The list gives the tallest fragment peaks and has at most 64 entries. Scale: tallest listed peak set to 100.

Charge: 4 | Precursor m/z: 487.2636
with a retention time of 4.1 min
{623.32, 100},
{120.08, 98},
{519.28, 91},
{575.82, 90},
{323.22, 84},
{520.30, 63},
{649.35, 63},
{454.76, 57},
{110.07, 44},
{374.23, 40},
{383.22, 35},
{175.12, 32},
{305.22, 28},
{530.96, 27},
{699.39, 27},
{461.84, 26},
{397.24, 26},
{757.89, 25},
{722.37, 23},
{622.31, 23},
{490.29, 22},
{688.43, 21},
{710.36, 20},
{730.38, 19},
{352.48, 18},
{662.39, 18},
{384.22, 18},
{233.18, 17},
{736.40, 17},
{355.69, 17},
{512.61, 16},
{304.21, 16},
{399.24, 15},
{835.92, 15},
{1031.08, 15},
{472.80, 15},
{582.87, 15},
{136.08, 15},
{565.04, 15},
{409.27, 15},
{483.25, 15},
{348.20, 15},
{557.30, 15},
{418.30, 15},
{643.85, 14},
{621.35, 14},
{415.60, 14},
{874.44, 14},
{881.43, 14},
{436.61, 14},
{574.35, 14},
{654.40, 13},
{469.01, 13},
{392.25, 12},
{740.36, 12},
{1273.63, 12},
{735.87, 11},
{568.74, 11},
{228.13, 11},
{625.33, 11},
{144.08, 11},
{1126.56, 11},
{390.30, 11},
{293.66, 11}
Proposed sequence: (tmtpro)-SQEFLEDADRK(tmtpro)
Estimated confidence: 90%
Also possible: none close
Theoretical neutral mass: 1945.0402 Da
Precursor mass error: -7.6 ppm
Matched intensity: 33%
Cleavages seen: 8 of 10
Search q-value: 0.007
Source protein: Vascular cell adhesion protein 1 (VCAM1, P19320)
Observed mass: 1945.025 Da
Annotation:
immonium F	120.08
y2++	304.21
y7+++	384.22
b1+	392.25
y4++	397.24
y5++	454.76
y6++	519.28
b2+	520.30
y7++	575.82
a3+	621.35
b3+	649.35

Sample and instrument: Sample organism: Homo sapiens. Sample conditions: run type: fraction series; material: spinal cord tissue; extract: high-pH reversed-phase peptide fraction; fraction: 54. Enzymatic digestion was performed using trypsin. Instrument: Orbitrap Astral (fragmentation by HCD).